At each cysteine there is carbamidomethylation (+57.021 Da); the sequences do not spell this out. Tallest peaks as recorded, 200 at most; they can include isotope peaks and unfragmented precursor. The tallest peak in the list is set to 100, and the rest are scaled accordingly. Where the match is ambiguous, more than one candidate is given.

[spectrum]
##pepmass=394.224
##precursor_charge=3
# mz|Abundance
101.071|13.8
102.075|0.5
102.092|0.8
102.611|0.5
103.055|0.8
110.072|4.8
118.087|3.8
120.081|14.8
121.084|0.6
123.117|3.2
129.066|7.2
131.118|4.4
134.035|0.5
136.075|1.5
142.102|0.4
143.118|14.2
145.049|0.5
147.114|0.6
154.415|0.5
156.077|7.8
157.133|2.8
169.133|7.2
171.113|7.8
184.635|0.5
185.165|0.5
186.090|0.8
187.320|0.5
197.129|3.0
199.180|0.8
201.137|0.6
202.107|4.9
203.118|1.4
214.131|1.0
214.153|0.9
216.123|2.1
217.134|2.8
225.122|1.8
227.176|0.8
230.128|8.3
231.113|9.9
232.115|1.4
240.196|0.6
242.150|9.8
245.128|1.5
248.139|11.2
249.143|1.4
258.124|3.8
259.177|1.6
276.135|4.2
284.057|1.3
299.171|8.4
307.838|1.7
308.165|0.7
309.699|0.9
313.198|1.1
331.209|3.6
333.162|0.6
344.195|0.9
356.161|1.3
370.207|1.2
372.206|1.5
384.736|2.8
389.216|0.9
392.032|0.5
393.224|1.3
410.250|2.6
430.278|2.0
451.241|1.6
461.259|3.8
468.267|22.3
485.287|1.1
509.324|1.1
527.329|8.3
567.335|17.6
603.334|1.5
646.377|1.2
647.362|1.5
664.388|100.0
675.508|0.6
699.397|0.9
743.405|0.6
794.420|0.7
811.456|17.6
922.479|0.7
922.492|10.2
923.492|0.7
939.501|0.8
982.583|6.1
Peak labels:
* 156.077 = y1
* 468.267 = y4
* 567.335 = y5
* 664.388 = y6
* 811.456 = y7
* 129.066 = b2
* 242.150 = b3
* 370.207 = b4
* 451.241 = y4-17
* 647.362 = y6-17
* 922.492 = y8-17
* 101.071 = a2
* 214.153 = a3
* 143.118 = internal-GL-28
* 169.133 = internal-PV-28
* 171.113 = internal-GL
* 197.129 = internal-PV
* 214.131 = internal-GR
* 217.134 = internal-FP-28
* 245.128 = internal-FP
* 248.139 = internal-QF-28
* 276.135 = internal-QF
* 299.171 = internal-GLQ
* 313.198 = internal-VGR
* 344.195 = internal-FPV
* 389.216 = internal-LQF
* 410.250 = internal-PVGR
* 110.072 = immonium H
* 120.081 = immonium F
* 102.075 = a2 M+1
* 121.084 = immonium F M+1
* 249.143 = internal-QF-28 M+1
* 923.492 = y8-17 M+1
Peptide call: AGLQFPVGRVH 50% or AGIQFPVGRVH 50%
The I/L forms fit the peaks equally well.

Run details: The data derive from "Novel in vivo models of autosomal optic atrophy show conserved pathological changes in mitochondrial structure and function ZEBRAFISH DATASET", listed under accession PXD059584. Organism(s): Danio rerio. Conditions of this sample: material: larval heads. Digestion of the proteins employed trypsin. Recorded on Q Exactive. Where isotope peaks gave a fragment's charge, it was converted to its singly charged m/z.